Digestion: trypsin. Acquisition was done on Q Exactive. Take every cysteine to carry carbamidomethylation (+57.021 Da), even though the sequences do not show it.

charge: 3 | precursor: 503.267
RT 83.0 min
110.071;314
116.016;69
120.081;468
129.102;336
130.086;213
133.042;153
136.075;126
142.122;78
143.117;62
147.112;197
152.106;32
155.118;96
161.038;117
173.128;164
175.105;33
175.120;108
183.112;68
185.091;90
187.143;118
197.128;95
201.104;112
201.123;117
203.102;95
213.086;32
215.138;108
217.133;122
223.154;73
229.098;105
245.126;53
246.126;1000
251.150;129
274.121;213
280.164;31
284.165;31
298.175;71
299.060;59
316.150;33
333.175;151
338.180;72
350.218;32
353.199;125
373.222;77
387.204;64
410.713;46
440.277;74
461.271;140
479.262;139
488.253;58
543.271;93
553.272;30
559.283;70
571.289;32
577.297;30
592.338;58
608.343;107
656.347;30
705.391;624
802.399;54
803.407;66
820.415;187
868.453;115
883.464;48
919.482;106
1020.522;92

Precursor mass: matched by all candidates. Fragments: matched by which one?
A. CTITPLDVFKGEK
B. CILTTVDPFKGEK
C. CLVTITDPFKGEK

(B)
Totals of matched b and y ions: 4 for A, 13 for B and 10 for C.

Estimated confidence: 0.99
Matched peaks:
m/z 147.112: y1
m/z 333.175: y3
m/z 461.271: y4
m/z 608.343: y5
m/z 705.391: y6
m/z 353.199: y6(2+)
m/z 820.415: y7
m/z 410.713: y7(2+)
m/z 919.482: y8
m/z 1020.522: y9
m/z 274.121: b2
m/z 387.204: b3
m/z 488.253: b4
m/z 129.102: y1-18
m/z 130.086: y1-17
m/z 316.150: y3-17
m/z 802.399: y7-18
m/z 571.289: b5-18
m/z 133.042: a1
m/z 246.126: a2
m/z 173.128: int TV-28
m/z 175.105: int TT-28
m/z 183.112: int TV-18
m/z 185.091: int DP-28
m/z 187.143: int LT-28
m/z 197.128: int LT-18
m/z 201.123: int TV
m/z 203.102: int TT
m/z 213.086: int DP
m/z 215.138: int LT
m/z 217.133: int PF-28
m/z 245.126: int PF
m/z 373.222: int PFK
m/z 559.283: int PFKGE
m/z 120.081: immonium F